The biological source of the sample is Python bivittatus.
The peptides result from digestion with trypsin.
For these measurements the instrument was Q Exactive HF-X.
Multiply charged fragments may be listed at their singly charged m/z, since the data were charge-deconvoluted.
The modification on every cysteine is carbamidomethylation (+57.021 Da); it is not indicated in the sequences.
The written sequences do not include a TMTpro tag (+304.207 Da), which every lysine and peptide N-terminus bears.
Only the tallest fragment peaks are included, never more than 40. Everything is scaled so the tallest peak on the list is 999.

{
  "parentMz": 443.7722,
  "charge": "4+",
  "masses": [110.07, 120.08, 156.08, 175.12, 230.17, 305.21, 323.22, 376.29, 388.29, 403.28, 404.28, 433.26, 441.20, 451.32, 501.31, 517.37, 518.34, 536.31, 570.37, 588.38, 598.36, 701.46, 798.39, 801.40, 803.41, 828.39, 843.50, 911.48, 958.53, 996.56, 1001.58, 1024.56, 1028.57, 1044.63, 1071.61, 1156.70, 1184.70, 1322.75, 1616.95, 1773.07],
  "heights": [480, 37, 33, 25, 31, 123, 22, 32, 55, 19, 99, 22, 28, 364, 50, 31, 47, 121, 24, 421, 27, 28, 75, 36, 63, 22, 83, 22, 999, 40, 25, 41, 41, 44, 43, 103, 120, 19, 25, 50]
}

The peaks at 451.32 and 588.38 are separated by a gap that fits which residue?
A residue mass of 137.06, that of histidine (H), matches the observed gap of 137.06.

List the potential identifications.
1. GRPLDDIIHK (99%)

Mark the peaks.
y1 451.32
y2 588.38
y3 701.46
b2 518.34
b5 843.50
b6 958.53
b7 1071.61
b7²⁺ 536.31
b8 1184.70
y2-H2O 570.37
b2-NH3 501.31
b3-NH3 598.36
a8 1156.70
int PLDD 441.20
H immonium 110.07
whole tag 305.21

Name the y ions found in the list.
y1, y2 and y3.

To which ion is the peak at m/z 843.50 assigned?
The ion b5 gives the peak at m/z 843.50; it corresponds to the first 5 residues (GRPLD), charge 1+.

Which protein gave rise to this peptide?
Proteasome adapter and scaffold protein ECM29 isoform X1 (ECPAS, A0A9F2KW61), residues 1202 to 1211.

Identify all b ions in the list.
b2, b5, b6, b7 and b8.